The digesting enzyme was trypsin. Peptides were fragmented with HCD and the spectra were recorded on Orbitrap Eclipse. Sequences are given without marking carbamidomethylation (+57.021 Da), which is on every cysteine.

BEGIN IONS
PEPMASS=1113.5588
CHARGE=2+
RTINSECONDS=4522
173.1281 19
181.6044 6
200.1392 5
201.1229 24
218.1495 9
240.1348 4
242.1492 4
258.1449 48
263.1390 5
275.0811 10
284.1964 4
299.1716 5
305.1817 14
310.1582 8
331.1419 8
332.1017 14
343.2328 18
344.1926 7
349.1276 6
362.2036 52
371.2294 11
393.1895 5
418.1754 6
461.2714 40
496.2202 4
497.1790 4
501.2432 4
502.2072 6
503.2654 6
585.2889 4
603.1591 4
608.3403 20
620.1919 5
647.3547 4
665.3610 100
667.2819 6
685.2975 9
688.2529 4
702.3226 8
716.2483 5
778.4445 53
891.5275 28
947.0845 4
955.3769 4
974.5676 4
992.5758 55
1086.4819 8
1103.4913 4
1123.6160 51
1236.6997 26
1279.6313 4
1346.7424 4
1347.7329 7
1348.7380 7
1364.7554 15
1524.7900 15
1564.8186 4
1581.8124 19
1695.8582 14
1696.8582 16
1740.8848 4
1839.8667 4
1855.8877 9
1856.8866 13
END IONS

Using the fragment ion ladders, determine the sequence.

The precursor, m/z 1113.5588 with charge state 2+, has neutral mass 2225.103 Da.

The y ladder begins at 19.018 (water plus a proton) and is read from the C-terminus:
y2 218.1495: +199.1317 = possibly A + K
y3 305.1817: +87.0322 = S
y4 362.2036: +57.0219 = G
y5 461.2714: +99.0678 = V
y6 608.3403: +147.0689 = F
y7 665.3610: +57.0207 = G
y8 778.4445: +113.0835 = L/I
y9 891.5275: +113.0830 = L/I
y10 992.5758: +101.0483 = T
y11 1123.6160: +131.0402 = M
y12 1236.6997: +113.0837 = L/I
y13 1364.7554: +128.0557 = Q
y14 1524.7900: +160.0346 = C(+57.02)
y15 1581.8124: +57.0224 = G
y16 1695.8582: +114.0458 = N
y17 1855.8877: +160.0295 = C(+57.02)
What is left from the last y ion to MH+: 370.22 = residues not identified by this step

b series, reading in from the N-terminus, initial value a proton (1.007):
b2 201.1229: +200.1156 = possibly L/I + S, or T + V
b3 258.1449: +57.0220 = G
b4 371.2294: +113.0845 = L/I
b? 702.3226: +331.0932 = residues not identified by this step
b? 1103.4913: +401.1687 = residues not identified by this step

Sequence with mass gaps: <gap 200.1156>GLCNGCQLMTLLGFVGS<gap 199.1317>. Mass does not tell L from I, so L stands for either.

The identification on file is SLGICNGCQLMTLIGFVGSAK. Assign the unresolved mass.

SL accounts for the 200.1156 gap (calc. 200.116).
AK accounts for the 199.1317 gap (calc. 199.132).
Its calculated mass is 2225.101 Da, and the precursor gives 2225.103.

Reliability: secure
Peak labels: 173.1281 is a2, 200.1392 is y2-H2O, 201.1229 is b2, 218.1495 is y2, 240.1348 is b3-H2O, 242.1492 is int QL, 258.1449 is b3, 275.0811 is int CN, 284.1964 is int LGI, 305.1817 is y3, 331.1419 is int GIC, 332.1017 is int CNG, 343.2328 is a4, 344.1926 is y4-H2O, 362.2036 is y4, 371.2294 is b4, 461.2714 is y5, 608.3403 is y6, 647.3547 is y7-H2O, 665.3610 is y7, 685.2975 is b7-NH3, 702.3226 is b7, 778.4445 is y8, 891.5275 is y9, 974.5676 is y10-H2O, 992.5758 is y10, 1103.4913 is b10, 1123.6160 is y11, 1236.6997 is y12, 1346.7424 is y13-H2O, 1347.7329 is y13-NH3, 1348.7380 is y13-NH3 M+1, 1364.7554 is y13, 1524.7900 is y14, 1581.8124 is y15, 1695.8582 is y16, 1696.8582 is y16 M+1, 1855.8877 is y17, 1856.8866 is y17 M+1